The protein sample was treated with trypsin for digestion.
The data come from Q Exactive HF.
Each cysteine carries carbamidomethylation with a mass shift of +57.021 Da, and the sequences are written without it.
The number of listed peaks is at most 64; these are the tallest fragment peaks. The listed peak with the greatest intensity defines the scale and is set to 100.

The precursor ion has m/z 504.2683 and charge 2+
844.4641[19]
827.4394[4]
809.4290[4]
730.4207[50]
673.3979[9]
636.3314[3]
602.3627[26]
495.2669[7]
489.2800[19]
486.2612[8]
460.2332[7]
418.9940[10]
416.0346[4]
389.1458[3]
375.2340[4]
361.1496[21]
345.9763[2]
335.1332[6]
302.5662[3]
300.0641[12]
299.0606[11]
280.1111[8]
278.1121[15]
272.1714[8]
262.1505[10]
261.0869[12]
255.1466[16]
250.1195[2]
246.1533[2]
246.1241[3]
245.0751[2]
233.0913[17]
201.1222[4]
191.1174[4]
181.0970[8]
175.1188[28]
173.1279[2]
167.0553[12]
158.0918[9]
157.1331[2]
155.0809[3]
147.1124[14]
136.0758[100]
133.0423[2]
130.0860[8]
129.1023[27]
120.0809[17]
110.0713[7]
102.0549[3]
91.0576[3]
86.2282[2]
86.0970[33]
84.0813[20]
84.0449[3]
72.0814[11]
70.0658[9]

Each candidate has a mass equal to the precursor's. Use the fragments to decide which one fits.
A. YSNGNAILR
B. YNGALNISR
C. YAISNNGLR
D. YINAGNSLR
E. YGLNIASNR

B, sequence YNGALNISR. Matched ions (b and y): 2 for A, 10 for B, 2 for C, 4 for D and 2 for E.

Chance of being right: 99%
Interpreted peaks: 136.0758 imm. Y; 730.4207 y7; 86.0970 imm. L/I; 175.1188 y1; 602.3627 y5; 489.2800 y4; 844.4641 y8; 278.1121 b2; 261.0869 b2-NH3; 262.1505 y2; 158.0918 y1-NH3; 673.3979 y6; 495.2669 p-H2O²⁺; 335.1332 b3; 827.4394 y8-NH3; 375.2340 y3; 201.1222 int. IS; 389.1458 b4-NH3; 250.1195 a2; 173.1279 int. IS-CO